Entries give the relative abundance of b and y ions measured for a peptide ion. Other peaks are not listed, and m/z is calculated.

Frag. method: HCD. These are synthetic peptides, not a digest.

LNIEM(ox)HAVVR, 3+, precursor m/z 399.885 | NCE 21
175.119, 3.0% [y1]
228.134, 32.0% [b2]
274.187, 3.0% [y2]
291.180, 3.0% [y5++]
341.218, 2.0% [b3]
364.697, 17.0% [y6++]
373.256, 6.0% [y3]
429.219, 28.0% [y7++]
444.293, 6.0% [y4]
485.761, 100.0% [y8++]
542.782, 91.0% [y9++]
581.352, 6.0% [y5]
728.387, 4.0% [y6]
857.430, 6.0% [y7]

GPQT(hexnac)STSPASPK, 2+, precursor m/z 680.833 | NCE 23
155.081, 18.0% [b2]
244.166, 75.0% [y2]
283.140, 18.0% [b3]
331.198, 18.0% [y3]
499.287, 64.0% [y5]
586.320, 47.0% [y6]
687.367, 100.0% [y7]
774.399, 87.0% [y8]

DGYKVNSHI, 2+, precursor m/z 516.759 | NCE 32
132.102, 13.0% [y1]
173.056, 8.0% [b2]
269.161, 55.0% [y2]
336.119, 14.0% [b3]
349.203, 27.0% [y6++]
356.193, 22.0% [y3]
430.735, 23.0% [y7++]
451.212, 60.0% [b8++]
459.246, 64.0% [y8++]
464.214, 7.0% [b4]
470.236, 41.0% [y4]
563.282, 21.0% [b5]
569.304, 100.0% [y5]
677.325, 11.0% [b6]
697.399, 65.0% [y6]
764.357, 64.0% [b7]
860.462, 7.0% [y7]
901.416, 15.0% [b8]

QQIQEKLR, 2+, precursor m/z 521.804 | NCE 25
175.119, 27.0% [y1]
257.124, 36.0% [b2]
288.203, 18.0% [y2]
337.203, 10.0% [y5++]
370.208, 15.0% [b3]
393.745, 20.0% [y6++]
416.298, 29.0% [y3]
457.775, 15.0% [y7++]
498.267, 3.0% [b4]
545.341, 35.0% [y4]
627.310, 4.0% [b5]
673.399, 70.0% [y5]
786.483, 100.0% [y6]
868.489, 4.0% [b7]
914.542, 6.0% [y7]

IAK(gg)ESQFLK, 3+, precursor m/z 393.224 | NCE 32
147.113, 81.0% [y1]
185.128, 27.0% [b2]
204.136, 2.0% [y3++]
214.137, 2.0% [b3++]
260.197, 50.0% [y2]
278.658, 1.0% [b4++]
322.174, 1.0% [b5++]
386.203, 11.0% [b6++]
407.265, 52.0% [y3]
427.266, 7.0% [b3]
497.272, 11.0% [y7++]
532.790, 5.0% [y8++]
535.324, 13.0% [y4]
556.309, 3.0% [b4]
622.356, 65.0% [y5]
643.341, 2.0% [b5]
751.398, 100.0% [y6]
918.468, 2.0% [b7]
993.536, 1.0% [y7]